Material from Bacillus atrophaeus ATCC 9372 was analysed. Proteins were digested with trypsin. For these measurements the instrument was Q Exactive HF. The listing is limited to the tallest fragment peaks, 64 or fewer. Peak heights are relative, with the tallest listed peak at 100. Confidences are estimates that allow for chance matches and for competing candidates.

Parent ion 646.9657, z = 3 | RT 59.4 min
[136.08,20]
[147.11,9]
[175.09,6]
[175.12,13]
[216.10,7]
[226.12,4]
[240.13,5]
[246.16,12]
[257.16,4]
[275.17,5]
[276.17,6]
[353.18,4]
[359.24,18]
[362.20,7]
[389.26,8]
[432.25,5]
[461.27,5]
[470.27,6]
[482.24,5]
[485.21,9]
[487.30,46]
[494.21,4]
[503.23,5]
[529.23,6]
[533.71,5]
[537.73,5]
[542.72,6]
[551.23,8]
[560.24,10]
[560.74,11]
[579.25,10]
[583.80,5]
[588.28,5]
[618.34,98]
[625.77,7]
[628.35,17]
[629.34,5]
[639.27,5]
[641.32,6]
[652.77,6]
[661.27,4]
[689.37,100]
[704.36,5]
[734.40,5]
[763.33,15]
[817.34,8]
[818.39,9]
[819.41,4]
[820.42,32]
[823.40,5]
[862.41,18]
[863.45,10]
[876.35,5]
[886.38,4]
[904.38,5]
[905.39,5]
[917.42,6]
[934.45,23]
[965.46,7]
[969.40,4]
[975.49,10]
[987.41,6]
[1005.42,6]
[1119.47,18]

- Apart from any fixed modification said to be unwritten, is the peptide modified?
  No.

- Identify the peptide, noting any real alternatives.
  {"DKTHGDYSTNMAMQLAR": "99%"}

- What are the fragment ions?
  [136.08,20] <Imm-Y>
[147.11,9] <?>
[175.09,6] <?>
[175.12,13] <y1>
[216.10,7] <internal TN>
[226.12,4] <b2-H2O>
[240.13,5] <?>
[246.16,12] <y2>
[257.16,4] <?>
[275.17,5] <?>
[276.17,6] <?>
[353.18,4] <?>
[359.24,18] <y3>
[362.20,7] <?>
[389.26,8] <?>
[432.25,5] <?>
[461.27,5] <?>
[470.27,6] <y4-NH3>
[482.24,5] <b4>
[485.21,9] <?>
[487.30,46] <y4>
[494.21,4] <b9-H2O++>
[503.23,5] <b9++>
[529.23,6] <?>
[533.71,5] <?>
[537.73,5] <?>
[542.72,6] <?>
[551.23,8] <b10-H2O++>
[560.24,10] <b10++>
[560.74,11] <b10++ iso1>
[579.25,10] <?>
[583.80,5] <?>
[588.28,5] <?>
[618.34,98] <y5>
[625.77,7] <b11++>
[628.35,17] <?>
[629.34,5] <?>
[639.27,5] <?>
[641.32,6] <?>
[652.77,6] <b12-NH3++>
[661.27,4] <b12++>
[689.37,100] <y6>
[704.36,5] <?>
[734.40,5] <?>
[763.33,15] <?>
[817.34,8] <b7>
[818.39,9] <?>
[819.41,4] <?>
[820.42,32] <y7>
[823.40,5] <?>
[862.41,18] <?>
[863.45,10] <?>
[876.35,5] <?>
[886.38,4] <b8-H2O>
[904.38,5] <b8>
[905.39,5] <?>
[917.42,6] <y8-NH3>
[934.45,23] <y8>
[965.46,7] <?>
[969.40,4] <?>
[975.49,10] <?>
[987.41,6] <b9-H2O>
[1005.42,6] <b9>
[1119.47,18] <b10>

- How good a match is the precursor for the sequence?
  Computed m/z 646.9647, giving +1.5 ppm error.

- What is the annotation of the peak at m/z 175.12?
  m/z 175.12 is labelled y1, which refers to the last residue (R), charge 1+.

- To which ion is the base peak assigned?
  For m/z 689.37, the assignment is y6: the last 6 residues (AMQLAR), charge 1+.

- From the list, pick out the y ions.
  y1, y2, y3, y4, y5, y6, y7 and y8.